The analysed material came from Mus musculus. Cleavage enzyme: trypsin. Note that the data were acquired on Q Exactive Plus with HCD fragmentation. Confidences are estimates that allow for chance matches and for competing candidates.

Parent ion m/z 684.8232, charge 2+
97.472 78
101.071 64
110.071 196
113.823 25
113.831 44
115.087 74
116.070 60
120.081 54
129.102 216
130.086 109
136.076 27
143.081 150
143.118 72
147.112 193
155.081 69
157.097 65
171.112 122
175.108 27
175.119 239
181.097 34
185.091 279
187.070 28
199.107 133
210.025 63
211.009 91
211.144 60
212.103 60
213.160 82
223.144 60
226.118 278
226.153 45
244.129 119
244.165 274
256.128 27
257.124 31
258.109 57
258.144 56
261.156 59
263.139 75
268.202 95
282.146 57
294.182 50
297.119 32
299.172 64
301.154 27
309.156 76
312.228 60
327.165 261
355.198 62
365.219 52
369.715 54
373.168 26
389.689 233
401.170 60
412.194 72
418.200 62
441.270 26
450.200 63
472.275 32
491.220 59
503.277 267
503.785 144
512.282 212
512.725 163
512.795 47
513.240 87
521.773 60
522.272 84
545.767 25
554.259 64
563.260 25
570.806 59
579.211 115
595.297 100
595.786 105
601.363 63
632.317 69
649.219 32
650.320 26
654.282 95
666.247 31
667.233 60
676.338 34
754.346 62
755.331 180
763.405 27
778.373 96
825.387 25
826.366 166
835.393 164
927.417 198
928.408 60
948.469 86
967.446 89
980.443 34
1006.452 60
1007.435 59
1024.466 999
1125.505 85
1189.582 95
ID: AATTPTATYNSDR
Posterior probability: 99%
Theoretical neutral mass: 1367.6317 Da
Matched intensity: 33%
From protein: Voltage-dependent calcium channel gamma-2 subunit (Cacng2, O88602)
Residues: 280-292
Organism: Mus musculus
Stretches of unproven order: N10-D12
Marked peaks: 115.087 [a2], 136.076 [imm. Y], 143.081 [b2], 175.119 [y1], 226.118 [b3-H2O], 244.129 [b3], 327.165 [b4-H2O], 450.200 [int. ATYN], 491.220 [y4], 554.259 [y10-H2O^2], 563.260 [y10^2], 654.282 [y5], 755.331 [y6], 826.366 [y7], 927.417 [y8], 1006.452 [y9-H2O], 1007.435 [y9-NH3], 1024.466 [y9], 1125.505 [y10]